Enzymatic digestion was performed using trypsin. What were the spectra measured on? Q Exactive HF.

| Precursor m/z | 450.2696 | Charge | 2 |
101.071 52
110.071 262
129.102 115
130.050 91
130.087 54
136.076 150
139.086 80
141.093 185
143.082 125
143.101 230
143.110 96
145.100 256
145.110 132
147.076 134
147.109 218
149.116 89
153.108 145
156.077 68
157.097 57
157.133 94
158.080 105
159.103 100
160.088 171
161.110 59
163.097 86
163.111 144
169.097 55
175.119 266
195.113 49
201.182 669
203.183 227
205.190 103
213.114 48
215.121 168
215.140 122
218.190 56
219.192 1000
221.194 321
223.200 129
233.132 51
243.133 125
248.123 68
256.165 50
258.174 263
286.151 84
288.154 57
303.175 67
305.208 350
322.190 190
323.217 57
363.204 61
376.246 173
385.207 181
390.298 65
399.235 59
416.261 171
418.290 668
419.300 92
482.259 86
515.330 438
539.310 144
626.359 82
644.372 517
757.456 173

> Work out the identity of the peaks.
644.372 y5; 515.330 y4; 175.119 y1; 385.207 b4; 757.456 y6; 416.261 y3; 143.082 b2; 286.151 y2-NH3; 626.359 y5-H2O; 303.175 y2; 399.235 y3-NH3; 101.071 imm Q; 256.165 b3

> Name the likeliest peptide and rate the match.
* AAIEVLQR - 99%

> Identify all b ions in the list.
b2, b3 and b4.